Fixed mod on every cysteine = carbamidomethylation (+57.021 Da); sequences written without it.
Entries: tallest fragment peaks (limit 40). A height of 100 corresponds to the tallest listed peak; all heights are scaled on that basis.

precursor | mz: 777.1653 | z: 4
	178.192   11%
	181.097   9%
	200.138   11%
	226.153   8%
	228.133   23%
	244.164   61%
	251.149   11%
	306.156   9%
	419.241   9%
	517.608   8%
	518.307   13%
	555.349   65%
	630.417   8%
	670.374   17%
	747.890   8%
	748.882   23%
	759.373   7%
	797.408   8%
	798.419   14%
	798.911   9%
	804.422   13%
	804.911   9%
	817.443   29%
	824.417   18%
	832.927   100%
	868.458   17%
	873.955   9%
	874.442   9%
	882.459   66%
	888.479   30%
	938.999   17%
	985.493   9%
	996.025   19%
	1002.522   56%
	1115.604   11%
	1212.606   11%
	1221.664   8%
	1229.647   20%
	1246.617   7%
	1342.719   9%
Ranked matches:
1) APHLVGPHLGLETGNGGGVINLNAFDPTLPK: 99%
Formula: C140H221N39O41
Explained intensity: 82%
Bond coverage: 16 of 30
Precursor neutral mass: 3104.632 Da
Order not fixed by the main ion series: A1-H3, G6-E12, T13-G16, P27-L29, P30-K31
Ion assignments: int. IN-CO 200.14, y2-H2O 226.15, int. IN 228.13, y2 244.16, int. HL 251.15, b3 306.16, b4 419.24, b16³⁺ 517.61, b5 518.31, y5 555.35, y6 670.37, y16-NH3²⁺ 798.42, b17²⁺ 804.42, y7 817.44, b18-NH3²⁺ 824.42, b18²⁺ 832.93, b19-NH3²⁺ 873.96, b19²⁺ 882.46, y8 888.48, b20²⁺ 939.00, y9-NH3 985.49, b21²⁺ 996.03, y9 1002.52, y10 1115.60, b12 1221.66, y11 1229.65

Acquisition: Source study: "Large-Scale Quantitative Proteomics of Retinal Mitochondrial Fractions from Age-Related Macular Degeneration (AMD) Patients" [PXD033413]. Derived from Homo sapiens. Recorded for this sample: material: retinal pigment epithelium, organelle-enriched fraction; clinical group: no AMD (Minnesota Grading System stage 1). The proteins had been digested by trypsin. The peptides were measured on Orbitrap Fusion Lumos.